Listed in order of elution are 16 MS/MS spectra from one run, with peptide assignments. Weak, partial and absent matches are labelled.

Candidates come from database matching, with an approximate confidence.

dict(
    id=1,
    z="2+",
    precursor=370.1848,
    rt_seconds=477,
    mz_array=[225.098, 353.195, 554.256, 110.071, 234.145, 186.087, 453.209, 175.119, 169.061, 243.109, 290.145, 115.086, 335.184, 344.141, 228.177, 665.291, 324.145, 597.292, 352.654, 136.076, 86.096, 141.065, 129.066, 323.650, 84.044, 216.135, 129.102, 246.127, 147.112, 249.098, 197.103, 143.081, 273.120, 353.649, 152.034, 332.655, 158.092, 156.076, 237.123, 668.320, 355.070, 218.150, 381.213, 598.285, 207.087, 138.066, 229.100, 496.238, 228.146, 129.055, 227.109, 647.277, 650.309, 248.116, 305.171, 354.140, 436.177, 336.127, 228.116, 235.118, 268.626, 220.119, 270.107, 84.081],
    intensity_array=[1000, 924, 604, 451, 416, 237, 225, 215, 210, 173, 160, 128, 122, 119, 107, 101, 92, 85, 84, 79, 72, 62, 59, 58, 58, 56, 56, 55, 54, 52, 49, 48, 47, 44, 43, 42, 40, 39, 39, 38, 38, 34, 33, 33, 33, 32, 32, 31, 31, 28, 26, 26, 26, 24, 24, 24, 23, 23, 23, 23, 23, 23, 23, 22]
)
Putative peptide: AATDYAK
P(correct): 85%
Share of listed intensity explained: 12%
Backbone bonds with an ion: 6 of 6
Precursor neutral mass: 738.355 Da
Peak annotations:
- 147.112: y(1)
- 218.150: y(2)
- 381.213: y(3)
- 496.238: y(4)
- 597.292: y(5)
- 668.320: y(6)
- 143.081: b(2)
- 129.102: y(1)-18
- 290.145: y(5)-18^2
- 650.309: y(6)-18
- 115.086: a(2)
- 216.135: a(3)
- 84.081: K-17 immonium
- 136.076: Y immonium

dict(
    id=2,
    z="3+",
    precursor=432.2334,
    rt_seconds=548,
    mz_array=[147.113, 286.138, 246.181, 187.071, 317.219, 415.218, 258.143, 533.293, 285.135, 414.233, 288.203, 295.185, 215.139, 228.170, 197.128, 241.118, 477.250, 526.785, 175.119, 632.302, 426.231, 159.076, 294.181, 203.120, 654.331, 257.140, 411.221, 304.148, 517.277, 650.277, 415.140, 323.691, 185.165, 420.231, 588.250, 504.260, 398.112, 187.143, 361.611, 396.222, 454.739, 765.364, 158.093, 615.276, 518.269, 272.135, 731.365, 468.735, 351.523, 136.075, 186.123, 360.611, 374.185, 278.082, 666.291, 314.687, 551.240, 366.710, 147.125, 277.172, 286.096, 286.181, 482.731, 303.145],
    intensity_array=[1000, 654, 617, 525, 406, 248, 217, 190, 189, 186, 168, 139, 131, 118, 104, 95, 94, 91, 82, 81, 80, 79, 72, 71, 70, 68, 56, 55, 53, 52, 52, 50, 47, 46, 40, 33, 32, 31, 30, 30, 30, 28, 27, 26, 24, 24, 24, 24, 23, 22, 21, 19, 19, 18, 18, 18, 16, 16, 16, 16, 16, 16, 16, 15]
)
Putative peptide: EIVNK[Carbamidomethyl]HNDLR
P(correct): 40%
Precursor neutral mass: 1293.678 Da
Peak annotations:
- 175.119: y(1)
- 288.203: y(2)
- 517.277: y(4)
- 654.331: y(5)
- 420.231: y(6)^2
- 477.250: y(7)^2
- 526.785: y(8)^2
- 351.523: y(8)^3
- 158.093: y(1)-17
- 411.221: y(6)-18^2
- 468.735: y(7)-17^2
- 518.269: y(8)-17^2
- 215.139: a(2)
- 426.231: precursor-18^3

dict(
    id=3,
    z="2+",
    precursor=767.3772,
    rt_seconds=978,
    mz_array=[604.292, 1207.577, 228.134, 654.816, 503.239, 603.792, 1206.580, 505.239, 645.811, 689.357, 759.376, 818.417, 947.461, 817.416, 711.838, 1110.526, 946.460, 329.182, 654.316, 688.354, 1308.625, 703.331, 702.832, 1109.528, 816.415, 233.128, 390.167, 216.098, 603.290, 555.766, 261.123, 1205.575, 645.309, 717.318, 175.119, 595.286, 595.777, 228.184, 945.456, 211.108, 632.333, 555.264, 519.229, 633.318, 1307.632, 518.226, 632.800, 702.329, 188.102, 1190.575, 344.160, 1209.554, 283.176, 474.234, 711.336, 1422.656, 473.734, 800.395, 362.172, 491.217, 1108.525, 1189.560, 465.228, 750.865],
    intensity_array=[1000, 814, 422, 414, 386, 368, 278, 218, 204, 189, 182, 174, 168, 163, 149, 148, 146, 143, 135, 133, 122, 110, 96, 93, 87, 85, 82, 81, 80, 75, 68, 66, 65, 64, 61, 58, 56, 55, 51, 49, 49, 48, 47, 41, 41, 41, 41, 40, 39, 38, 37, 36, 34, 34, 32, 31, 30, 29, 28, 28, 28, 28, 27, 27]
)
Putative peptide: INTPYEQGKPC[Carbamidomethyl]AR
P(correct): 75%
Precursor neutral mass: 1532.740 Da
Peak annotations:
- 175.119: y(1)
- 503.239: y(4)
- 688.354: y(6)
- 816.415: y(7)
- 945.456: y(8)
- 1108.525: y(9)
- 1205.575: y(10)
- 603.290: y(10)^2
- 228.134: b(2)
- 329.182: b(3)
- 702.329: y(12)-17^2
- 211.108: b(2)-17

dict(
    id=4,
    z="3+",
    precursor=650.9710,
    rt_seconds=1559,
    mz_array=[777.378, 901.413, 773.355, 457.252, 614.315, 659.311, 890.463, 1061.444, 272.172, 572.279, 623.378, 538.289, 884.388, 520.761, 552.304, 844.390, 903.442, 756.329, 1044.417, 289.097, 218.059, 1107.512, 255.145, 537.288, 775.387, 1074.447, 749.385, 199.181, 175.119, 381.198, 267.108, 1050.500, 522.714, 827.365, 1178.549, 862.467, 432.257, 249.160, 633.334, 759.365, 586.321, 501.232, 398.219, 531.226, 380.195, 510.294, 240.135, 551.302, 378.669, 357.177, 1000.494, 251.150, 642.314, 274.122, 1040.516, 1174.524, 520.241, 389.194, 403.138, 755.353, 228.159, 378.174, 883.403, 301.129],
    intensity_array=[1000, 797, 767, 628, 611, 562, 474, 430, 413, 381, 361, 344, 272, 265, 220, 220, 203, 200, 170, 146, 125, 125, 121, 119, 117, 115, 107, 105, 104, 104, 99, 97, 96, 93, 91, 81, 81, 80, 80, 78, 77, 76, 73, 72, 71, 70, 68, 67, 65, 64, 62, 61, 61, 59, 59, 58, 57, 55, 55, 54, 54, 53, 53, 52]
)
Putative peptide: KEDAGLYLC[Carbamidomethyl]GANSDGQPR
P(correct): 75%
Precursor neutral mass: 1949.891 Da
Peak annotations:
- 175.119: y(1)
- 272.172: y(2)
- 457.252: y(4)
- 572.279: y(5)
- 659.311: y(6)
- 773.355: y(7)
- 844.390: y(8)
- 901.413: y(9)
- 1061.444: y(10)
- 531.226: y(10)^2
- 1174.524: y(11)
- 501.232: b(5)
- 614.315: b(6)
- 777.378: b(7)
- 389.194: b(7)^2
- 890.463: b(8)
- 1050.500: b(9)
- 1107.512: b(10)
- 1178.549: b(11)
- 255.145: y(2)-17
- 756.329: y(7)-17
- 378.174: y(7)-18^2
- 378.669: y(7)-17^2
- 827.365: y(8)-17
- 883.403: y(9)-18
- 884.388: y(9)-17
- 1044.417: y(10)-17
- 522.714: y(10)-17^2
- 240.135: b(2)-18
- 759.365: b(7)-18
- 586.321: a(6)
- 749.385: a(7)
- 862.467: a(8)
- 218.059: C[Carbamidomethyl]G internal
- 274.122: LC[Carbamidomethyl] internal
- 289.097: C[Carbamidomethyl]GA internal
- 357.177: DAGL internal
- 403.138: C[Carbamidomethyl]GAN internal

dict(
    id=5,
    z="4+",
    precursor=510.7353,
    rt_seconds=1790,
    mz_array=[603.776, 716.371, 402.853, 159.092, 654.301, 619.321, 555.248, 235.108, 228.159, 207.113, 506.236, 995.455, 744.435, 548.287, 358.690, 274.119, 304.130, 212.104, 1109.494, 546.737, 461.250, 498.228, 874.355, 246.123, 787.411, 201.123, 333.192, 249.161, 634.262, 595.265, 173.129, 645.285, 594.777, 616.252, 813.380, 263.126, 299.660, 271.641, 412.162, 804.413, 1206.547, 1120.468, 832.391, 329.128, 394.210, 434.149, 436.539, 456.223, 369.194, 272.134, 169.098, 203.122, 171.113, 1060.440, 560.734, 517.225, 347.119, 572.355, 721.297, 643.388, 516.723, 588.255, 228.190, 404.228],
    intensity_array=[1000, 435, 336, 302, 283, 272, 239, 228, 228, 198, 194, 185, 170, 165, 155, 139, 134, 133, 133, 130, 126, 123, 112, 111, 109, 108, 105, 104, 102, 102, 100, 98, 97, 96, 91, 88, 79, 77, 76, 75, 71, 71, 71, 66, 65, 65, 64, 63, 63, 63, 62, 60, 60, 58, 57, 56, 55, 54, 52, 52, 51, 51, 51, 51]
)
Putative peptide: ISWC[Carbamidomethyl]SVTPNYD[Dehydrated]HHGAWK
P(correct): 85%
Share of listed intensity explained: 55%
Backbone bonds with an ion: 11 of 16
Precursor neutral mass: 2038.912 Da
Peak annotations:
- 333.192: y(2)
- 404.228: y(3)
- 461.250: y(4)
- 299.660: y(5)^2
- 832.391: y(7)
- 995.455: y(8)
- 498.228: y(8)^2
- 1109.494: y(9)
- 555.248: y(9)^2
- 1206.547: y(10)
- 603.776: y(10)^2
- 402.853: y(10)^3
- 654.301: y(11)^2
- 436.539: y(11)^3
- 201.123: b(2)
- 634.262: b(5)
- 546.737: y(9)-17^2
- 594.777: y(10)-18^2
- 595.265: y(10)-17^2
- 369.194: b(3)-18
- 616.252: b(5)-18
- 173.129: a(2)
- 506.236: precursor-18^4
- 212.104: PN internal
- 246.123: SW-28 internal
- 274.119: SW internal
- 347.119: WC[Carbamidomethyl] internal
- 434.149: SWC[Carbamidomethyl] internal
- 159.092: W immonium

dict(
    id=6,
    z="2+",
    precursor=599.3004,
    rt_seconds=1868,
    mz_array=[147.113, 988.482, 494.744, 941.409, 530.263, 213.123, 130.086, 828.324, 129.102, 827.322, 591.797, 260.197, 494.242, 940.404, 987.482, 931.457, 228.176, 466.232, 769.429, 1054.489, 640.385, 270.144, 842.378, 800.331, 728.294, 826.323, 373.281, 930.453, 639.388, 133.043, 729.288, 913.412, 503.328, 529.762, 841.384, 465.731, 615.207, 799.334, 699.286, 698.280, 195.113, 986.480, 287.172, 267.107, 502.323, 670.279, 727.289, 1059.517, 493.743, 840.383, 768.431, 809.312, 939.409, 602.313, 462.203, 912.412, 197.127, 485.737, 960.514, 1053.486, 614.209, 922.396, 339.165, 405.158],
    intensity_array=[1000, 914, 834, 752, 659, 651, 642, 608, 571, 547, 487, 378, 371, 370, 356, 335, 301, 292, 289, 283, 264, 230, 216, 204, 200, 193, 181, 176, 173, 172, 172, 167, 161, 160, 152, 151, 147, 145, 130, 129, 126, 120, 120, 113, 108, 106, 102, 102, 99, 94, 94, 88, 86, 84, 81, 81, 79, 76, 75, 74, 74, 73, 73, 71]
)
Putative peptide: [Formyl]-IAGC[Carbamidomethyl]EHELLK
P(correct): 85%
Share of listed intensity explained: 26%
Backbone bonds with an ion: 8 of 9
Precursor neutral mass: 1196.586 Da
Peak annotations:
- 147.113: y(1)
- 260.197: y(2)
- 373.281: y(3)
- 502.323: y(4)
- 639.388: y(5)
- 768.431: y(6)
- 213.123: b(2)
- 270.144: b(3)
- 129.102: y(1)-18
- 130.086: y(1)-17
- 195.113: b(2)-18
- 133.043: C(cam) immonium

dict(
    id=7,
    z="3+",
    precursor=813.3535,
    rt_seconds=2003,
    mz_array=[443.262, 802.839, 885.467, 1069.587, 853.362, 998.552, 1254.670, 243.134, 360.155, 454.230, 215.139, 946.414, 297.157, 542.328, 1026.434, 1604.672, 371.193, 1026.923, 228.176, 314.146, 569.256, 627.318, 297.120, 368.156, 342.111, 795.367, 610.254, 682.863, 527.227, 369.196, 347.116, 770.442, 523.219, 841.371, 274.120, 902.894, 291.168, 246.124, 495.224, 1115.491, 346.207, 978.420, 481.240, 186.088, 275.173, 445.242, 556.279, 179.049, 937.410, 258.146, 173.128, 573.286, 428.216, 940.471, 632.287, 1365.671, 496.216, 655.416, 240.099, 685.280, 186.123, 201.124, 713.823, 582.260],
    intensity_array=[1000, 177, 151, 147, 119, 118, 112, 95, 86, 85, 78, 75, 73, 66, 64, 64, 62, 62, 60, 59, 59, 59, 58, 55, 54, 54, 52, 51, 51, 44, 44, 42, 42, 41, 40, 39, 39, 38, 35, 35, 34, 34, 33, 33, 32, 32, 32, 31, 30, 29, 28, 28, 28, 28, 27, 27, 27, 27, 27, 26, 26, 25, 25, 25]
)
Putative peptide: ISWC[Carbamidomethyl]SVTPNYDHHGAWK[Carbamidomethyl]YC[Carbamidomethyl]
P(correct): 90%
Share of listed intensity explained: 21%
Backbone bonds with an ion: 12 of 18
Precursor neutral mass: 2437.039 Da
Peak annotations:
- 179.049: y(1)
- 342.111: y(2)
- 527.227: y(3)
- 841.371: y(6)
- 978.420: y(7)
- 1115.491: y(8)
- 1604.672: y(12)
- 802.839: y(12)^2
- 853.362: y(13)^2
- 902.894: y(14)^2
- 946.414: y(15)^2
- 1026.434: y(16)^2
- 201.124: b(2)
- 937.410: y(15)-18^2
- 369.196: b(3)-18
- 173.128: a(2)

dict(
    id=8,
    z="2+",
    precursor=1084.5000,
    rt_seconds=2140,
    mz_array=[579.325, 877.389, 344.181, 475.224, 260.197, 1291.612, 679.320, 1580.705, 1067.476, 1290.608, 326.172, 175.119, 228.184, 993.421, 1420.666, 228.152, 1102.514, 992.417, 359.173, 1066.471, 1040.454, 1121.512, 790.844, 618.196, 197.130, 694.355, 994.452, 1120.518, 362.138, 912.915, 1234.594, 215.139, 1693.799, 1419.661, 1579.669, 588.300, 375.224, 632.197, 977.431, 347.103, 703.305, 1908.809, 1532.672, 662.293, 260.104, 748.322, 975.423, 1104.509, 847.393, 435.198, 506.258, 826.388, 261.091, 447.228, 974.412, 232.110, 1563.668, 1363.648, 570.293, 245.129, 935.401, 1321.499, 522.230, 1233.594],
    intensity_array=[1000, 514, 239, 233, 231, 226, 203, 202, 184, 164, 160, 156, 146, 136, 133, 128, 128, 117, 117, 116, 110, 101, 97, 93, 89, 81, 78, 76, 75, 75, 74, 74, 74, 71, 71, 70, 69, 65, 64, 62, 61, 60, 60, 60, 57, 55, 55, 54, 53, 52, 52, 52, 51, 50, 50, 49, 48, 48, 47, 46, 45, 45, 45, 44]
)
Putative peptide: LTEMIC[Carbamidomethyl]GELKDPC[Carbamidomethyl]NMDLK with an M+1 precursor
P(correct): 99%
Share of listed intensity explained: 44%
Backbone bonds with an ion: 12 of 17
Source protein: Serine peptidase inhibitor, Kunitz type 4 (SPINT4, A0A5F5PRM3)
Location: 29-46
Precursor neutral mass: 2166.985 Da (M+1 peak)
Peak annotations:
- 260.197: y(2)
- 375.224: y(3)
- 506.258: y(4)
- 877.389: y(7)
- 992.417: y(8)
- 1120.518: y(9)
- 1233.594: y(10)
- 1419.661: y(12)
- 215.139: b(2)
- 344.181: b(3)
- 475.224: b(4)
- 588.300: b(5)
- 1290.608: b(11)
- 974.412: y(8)-18
- 197.130: b(2)-18
- 326.172: b(3)-18
- 570.293: b(5)-18
- 447.228: a(4)
- 347.103: C[Carbamidomethyl]GE internal
- 362.138: TEM internal
- 975.423: y(8)-18 M+1
- 993.421: y(8) M+1
- 1121.512: y(9) M+1
- 1234.594: y(10) M+1
- 1291.612: b(11) M+1
- 1420.666: y(12) M+1

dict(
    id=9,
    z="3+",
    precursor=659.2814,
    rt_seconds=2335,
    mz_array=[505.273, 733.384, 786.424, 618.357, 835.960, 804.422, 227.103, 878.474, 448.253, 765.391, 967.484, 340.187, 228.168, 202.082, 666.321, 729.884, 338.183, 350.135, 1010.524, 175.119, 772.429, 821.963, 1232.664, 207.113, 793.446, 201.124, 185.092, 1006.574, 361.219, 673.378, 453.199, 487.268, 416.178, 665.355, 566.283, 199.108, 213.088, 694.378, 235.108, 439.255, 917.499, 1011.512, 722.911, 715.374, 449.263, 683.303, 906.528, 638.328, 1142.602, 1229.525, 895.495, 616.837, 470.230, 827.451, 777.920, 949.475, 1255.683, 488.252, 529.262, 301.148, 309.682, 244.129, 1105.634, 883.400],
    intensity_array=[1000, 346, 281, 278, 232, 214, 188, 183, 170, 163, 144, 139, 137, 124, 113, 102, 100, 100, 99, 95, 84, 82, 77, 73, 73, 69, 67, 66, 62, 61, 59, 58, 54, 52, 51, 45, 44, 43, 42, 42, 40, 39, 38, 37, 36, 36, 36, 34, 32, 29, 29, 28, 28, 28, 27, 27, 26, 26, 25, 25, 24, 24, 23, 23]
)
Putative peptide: [Delta:H(2)C(2)]-ADSFYHWC[Carbamidomethyl]SLTEDYR
P(correct): 40%
Precursor neutral mass: 1974.822 Da
Peak annotations:
- 175.119: y(1)
- 338.183: y(2)
- 683.303: y(5)
- 1229.525: y(9)
- 213.088: b(2)
- 185.092: a(2)

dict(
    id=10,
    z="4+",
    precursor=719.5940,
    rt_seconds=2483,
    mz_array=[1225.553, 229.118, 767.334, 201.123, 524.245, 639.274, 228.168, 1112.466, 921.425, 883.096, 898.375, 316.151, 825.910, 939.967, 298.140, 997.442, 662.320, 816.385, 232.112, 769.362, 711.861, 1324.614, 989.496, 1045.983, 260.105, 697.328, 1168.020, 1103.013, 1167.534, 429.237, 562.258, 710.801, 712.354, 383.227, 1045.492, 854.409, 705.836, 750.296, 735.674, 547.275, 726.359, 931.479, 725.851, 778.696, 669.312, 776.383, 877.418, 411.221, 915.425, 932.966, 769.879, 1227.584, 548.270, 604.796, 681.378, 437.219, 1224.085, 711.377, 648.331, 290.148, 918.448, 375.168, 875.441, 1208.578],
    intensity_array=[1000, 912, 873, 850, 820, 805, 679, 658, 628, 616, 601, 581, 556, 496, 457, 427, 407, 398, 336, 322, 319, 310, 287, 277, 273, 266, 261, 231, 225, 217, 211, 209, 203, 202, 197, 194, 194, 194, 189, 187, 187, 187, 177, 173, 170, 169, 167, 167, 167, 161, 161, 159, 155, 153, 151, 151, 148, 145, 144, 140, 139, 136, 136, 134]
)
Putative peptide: IDSLLEN[Deamidated]DRQQTHVLDVMQDSFDR
P(correct): 75%
Runners-up: IDSLLENDRQQ[Deamidated]THVLDVMQDSFDR, probability 10%; IDSLLENDRQ[Deamidated]QTHVLDVMQDSFDR, probability 10%
These differ only in where the modification sits.
Source protein: Clusterin (CLU, Q29482)
Location: 158-181
Precursor neutral mass: 2874.347 Da
Peak annotations (first sequence):
- 290.148: y(2)
- 437.219: y(3)
- 524.245: y(4)
- 639.274: y(5)
- 767.334: y(6)
- 898.375: y(7)
- 997.442: y(8)
- 1112.466: y(9)
- 1225.553: y(10)
- 1324.614: y(11)
- 1045.492: y(17)^2
- 697.328: y(17)^3
- 1103.013: y(18)^2
- 735.674: y(18)^3
- 1167.534: y(19)^2
- 778.696: y(19)^3
- 1224.085: y(20)^2
- 816.385: y(20)^3
- 883.096: y(22)^3
- 921.425: y(23)^3
- 229.118: b(2)
- 316.151: b(3)
- 429.237: b(4)
- 776.383: b(13)^2
- 825.910: b(14)^2
- 939.967: b(16)^2
- 989.496: b(17)^2
- 750.296: y(6)-17
- 375.168: y(6)-18^2
- 298.140: b(3)-18
- 411.221: b(4)-18
- 769.362: b(7)-17
- 201.123: a(2)
- 232.112: MQ-28 internal
- 260.105: MQ internal

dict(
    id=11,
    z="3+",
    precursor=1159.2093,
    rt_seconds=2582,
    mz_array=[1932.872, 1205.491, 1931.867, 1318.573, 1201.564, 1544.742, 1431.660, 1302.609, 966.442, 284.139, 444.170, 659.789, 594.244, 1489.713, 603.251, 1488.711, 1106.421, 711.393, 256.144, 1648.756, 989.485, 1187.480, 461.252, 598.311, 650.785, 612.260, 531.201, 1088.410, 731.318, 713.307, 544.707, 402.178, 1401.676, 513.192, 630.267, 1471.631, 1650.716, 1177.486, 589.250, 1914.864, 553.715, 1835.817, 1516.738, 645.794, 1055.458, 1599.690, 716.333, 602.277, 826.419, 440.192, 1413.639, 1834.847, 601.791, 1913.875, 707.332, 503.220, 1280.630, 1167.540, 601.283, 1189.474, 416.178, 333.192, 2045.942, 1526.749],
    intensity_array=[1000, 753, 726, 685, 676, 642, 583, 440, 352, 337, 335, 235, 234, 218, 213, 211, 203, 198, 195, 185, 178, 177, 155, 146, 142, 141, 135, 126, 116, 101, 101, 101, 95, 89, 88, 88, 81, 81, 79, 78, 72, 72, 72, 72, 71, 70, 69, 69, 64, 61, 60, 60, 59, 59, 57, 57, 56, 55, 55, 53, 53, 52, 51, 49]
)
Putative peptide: TYHTC[Carbamidomethyl]TTD[Dehydrated]GSVLLIPWC[Carbamidomethyl]SVTPDYDLHGAWK
P(correct): 25%
Runners-up: TYHTC[Carbamidomethyl]TT[Dehydrated]DGSVLLIPWC[Carbamidomethyl]SVTPDYDLHGAWK, probability 20%; TYHTC[Carbamidomethyl]T[Dehydrated]TDGSVLLIPWC[Carbamidomethyl]SVTPDYDLHGAWK, probability 20%; TYHTC[Carbamidomethyl]TTDGS[Dehydrated]VLLIPWC[Carbamidomethyl]SVTPDYDLHGAWK, probability 15%
These differ only in where the modification sits.
Source protein: Fibronectin type-II domain-containing protein (LOC100070087, A0A3Q2HNU3)
Location: 99-128
Precursor neutral mass: 3474.606 Da
Peak annotations (first sequence):
- 333.192: y(2)
- 461.252: y(4)
- 598.311: y(5)
- 711.393: y(6)
- 826.419: y(7)
- 989.485: y(8)
- 1201.564: y(10)
- 601.283: y(10)^2
- 1302.609: y(11)
- 1401.676: y(12)
- 1488.711: y(13)
- 1648.756: y(14)
- 1931.867: y(16)
- 966.442: y(16)^2
- 402.178: b(3)
- 503.220: b(4)
- 1106.421: b(10)
- 553.715: b(10)^2
- 1205.491: b(11)
- 603.251: b(11)^2
- 1318.573: b(12)
- 659.789: b(12)^2
- 1431.660: b(13)
- 716.333: b(13)^2
- 1544.742: b(14)
- 1913.875: y(16)-18
- 1914.864: y(16)-17
- 1088.410: b(10)-18
- 544.707: b(10)-18^2
- 1187.480: b(11)-18
- 594.244: b(11)-18^2
- 650.785: b(12)-18^2
- 1413.639: b(13)-18
- 707.332: b(13)-18^2
- 1516.738: a(14)
- 256.144: PW-28 internal
- 284.139: PW internal
- 444.170: PWC[Carbamidomethyl] internal
- 531.201: PWC[Carbamidomethyl]S internal
- 630.267: PWC[Carbamidomethyl]SV internal
- 731.318: PWC[Carbamidomethyl]SVT internal
- 1489.713: y(13) M+1
- 1932.872: y(16) M+1

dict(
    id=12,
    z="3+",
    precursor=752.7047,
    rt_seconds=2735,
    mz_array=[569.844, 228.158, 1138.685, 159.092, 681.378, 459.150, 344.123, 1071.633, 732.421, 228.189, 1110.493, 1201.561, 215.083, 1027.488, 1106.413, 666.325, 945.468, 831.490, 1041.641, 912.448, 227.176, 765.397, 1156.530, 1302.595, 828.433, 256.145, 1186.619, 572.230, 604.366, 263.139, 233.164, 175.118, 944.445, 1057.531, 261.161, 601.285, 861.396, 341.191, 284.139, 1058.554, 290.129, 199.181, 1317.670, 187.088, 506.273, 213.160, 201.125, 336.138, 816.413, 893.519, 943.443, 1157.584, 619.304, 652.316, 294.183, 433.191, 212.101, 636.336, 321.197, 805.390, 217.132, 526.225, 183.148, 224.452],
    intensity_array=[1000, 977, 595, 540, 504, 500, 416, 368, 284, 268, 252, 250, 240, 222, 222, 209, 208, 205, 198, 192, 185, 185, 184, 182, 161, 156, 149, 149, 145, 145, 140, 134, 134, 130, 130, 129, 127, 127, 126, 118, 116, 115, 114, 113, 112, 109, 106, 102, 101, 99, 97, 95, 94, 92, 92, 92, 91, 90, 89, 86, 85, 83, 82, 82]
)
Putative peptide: [Formyl]-WEDIQNSGC[Carbamidomethyl]PPLVQSTGLVK
P(correct): 40%
Precursor neutral mass: 2255.092 Da
Peak annotations:
- 604.366: y(6)
- 732.421: y(7)
- 831.490: y(8)
- 1041.641: y(10)
- 1138.685: y(11)
- 569.844: y(11)^2
- 215.083: b(1)
- 344.123: b(2)
- 459.150: b(3)
- 572.230: b(4)
- 187.088: a(1)
- 159.092: W immonium

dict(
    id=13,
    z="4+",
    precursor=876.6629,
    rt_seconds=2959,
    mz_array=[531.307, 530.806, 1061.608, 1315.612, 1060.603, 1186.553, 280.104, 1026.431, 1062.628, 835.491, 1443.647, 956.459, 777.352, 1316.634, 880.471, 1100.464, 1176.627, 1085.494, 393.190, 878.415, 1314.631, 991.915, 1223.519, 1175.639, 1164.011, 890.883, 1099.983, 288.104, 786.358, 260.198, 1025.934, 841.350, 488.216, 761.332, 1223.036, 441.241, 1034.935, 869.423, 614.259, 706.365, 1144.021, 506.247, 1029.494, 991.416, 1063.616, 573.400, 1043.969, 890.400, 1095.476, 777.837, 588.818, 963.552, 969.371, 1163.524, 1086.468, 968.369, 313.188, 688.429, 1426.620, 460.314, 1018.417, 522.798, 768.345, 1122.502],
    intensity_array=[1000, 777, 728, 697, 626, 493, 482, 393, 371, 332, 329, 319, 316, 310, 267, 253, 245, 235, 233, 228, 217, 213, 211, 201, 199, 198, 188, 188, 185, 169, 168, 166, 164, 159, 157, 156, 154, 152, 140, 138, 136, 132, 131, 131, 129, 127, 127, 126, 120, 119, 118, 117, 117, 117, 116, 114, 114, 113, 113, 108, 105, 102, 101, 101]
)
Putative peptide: [Formyl]-HNLSEDEDTAQFHQVSDSFLDPQFDLSLLK
P(correct): 35%
Precursor neutral mass: 3502.622 Da
Peak annotations:
- 260.198: y(2)
- 460.314: y(4)
- 573.400: y(5)
- 688.429: y(6)
- 835.491: y(7)
- 963.552: y(8)
- 1060.603: y(9)
- 530.806: y(9)^2
- 1175.639: y(10)
- 280.104: b(2)
- 393.190: b(3)
- 968.369: b(8)
- 890.400: b(15)^2
- 991.416: b(17)^2
- 1034.935: b(18)^2
- 1025.934: b(18)-18^2
- 1026.431: b(18)-17^2
- 488.216: DPQF internal
- 531.307: y(9)^2 M+1
- 969.371: b(8) M+1
- 991.915: b(17)^2 M+1
- 1061.608: y(9) M+1

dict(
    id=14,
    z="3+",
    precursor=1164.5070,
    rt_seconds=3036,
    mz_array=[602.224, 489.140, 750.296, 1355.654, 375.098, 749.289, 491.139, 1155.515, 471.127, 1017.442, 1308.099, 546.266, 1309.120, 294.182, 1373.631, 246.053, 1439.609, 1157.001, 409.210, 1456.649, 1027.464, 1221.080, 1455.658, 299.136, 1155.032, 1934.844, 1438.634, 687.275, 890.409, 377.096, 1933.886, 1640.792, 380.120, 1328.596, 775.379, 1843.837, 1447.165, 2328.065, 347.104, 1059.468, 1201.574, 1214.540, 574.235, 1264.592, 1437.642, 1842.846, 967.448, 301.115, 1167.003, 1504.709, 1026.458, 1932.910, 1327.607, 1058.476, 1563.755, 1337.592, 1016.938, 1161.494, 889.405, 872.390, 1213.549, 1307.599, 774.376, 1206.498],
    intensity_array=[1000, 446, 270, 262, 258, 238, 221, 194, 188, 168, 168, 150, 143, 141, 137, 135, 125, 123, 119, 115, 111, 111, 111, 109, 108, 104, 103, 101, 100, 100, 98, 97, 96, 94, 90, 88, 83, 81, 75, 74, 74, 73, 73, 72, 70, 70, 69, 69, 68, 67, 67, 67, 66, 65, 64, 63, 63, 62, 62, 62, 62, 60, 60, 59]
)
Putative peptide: [Formyl]-C[Carbamidomethyl]GENLFMSSIPNSWSDAIQNWHDEVHDFK
P(correct): 40%
Precursor neutral mass: 3490.499 Da
Peak annotations:
- 294.182: y(2)
- 409.210: y(3)
- 546.266: y(4)
- 774.376: y(6)
- 889.405: y(7)
- 1026.458: y(8)
- 246.053: b(2)
- 375.098: b(3)
- 489.140: b(4)
- 602.224: b(5)
- 749.289: b(6)
- 872.390: y(7)-17
- 471.127: b(4)-18
- 347.104: a(3)
- 299.136: PNS internal
- 301.115: GEN internal
- 687.275: PNSWSD internal

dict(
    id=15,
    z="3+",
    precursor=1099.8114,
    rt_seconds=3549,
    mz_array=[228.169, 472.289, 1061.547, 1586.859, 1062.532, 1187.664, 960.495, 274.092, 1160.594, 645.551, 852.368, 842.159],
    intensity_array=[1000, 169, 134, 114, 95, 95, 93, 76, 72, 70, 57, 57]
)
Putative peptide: WDMEDIMLMGDFNAGC[Carbamidomethyl]SYVTSSQWPSIR with an M+1 precursor
P(correct): 60%
Precursor neutral mass: 3296.412 Da (M+1 peak)
Peak annotations:
- 472.289: y(4)
- 960.495: y(8)
- 1061.547: y(9)
- 1160.594: y(10)

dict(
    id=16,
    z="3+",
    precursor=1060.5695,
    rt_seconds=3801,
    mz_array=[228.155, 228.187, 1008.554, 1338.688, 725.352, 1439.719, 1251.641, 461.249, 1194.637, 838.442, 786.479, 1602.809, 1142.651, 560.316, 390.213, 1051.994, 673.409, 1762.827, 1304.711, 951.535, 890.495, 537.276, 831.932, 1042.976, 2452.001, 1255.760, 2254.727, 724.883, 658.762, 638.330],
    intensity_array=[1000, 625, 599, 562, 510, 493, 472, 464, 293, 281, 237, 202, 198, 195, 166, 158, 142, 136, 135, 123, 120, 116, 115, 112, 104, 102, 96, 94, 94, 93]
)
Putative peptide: VPGPVQQALQSAQM[Oxidation]NLDEIEQVILVGGATR with an M+2 precursor
P(correct): 70%
Runners-up: VP[Oxidation]GPVQQALQSAQMNLDEIEQVILVGGATR with an M+2 precursor, probability 10%; VPGPVQQALQSAQM[Oxidation]N[Deamidated]LDEIEQVILVGGATR with an M+1 precursor, probability 5%
Source protein: Hypoxia up-regulated protein 1 (HYOU1, A0A9L0R567)
Location: 368-397
Precursor neutral mass: 3178.687 Da (M+2 peak)
Peak annotations (first sequence):
- 461.249: y(5)
- 560.316: y(6)
- 673.409: y(7)
- 786.479: y(8)
- 1142.651: y(11)
- 1255.760: y(12)
- 890.495: b(9)
- 1304.711: b(13)

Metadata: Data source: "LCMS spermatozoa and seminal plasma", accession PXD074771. The analysed material came from Equus caballus. Paired proteomic comparison of seminal plasma and spermatozoa fractions obtained from the same ejaculates of adult stallions. The aim is to compare abundance-based functional specialization between the two semen compartments. Conditions of this sample: material: seminal plasma. The protease here was trypsin. Mass spectrometer: Q Exactive HF. Fragmentation method: HCD.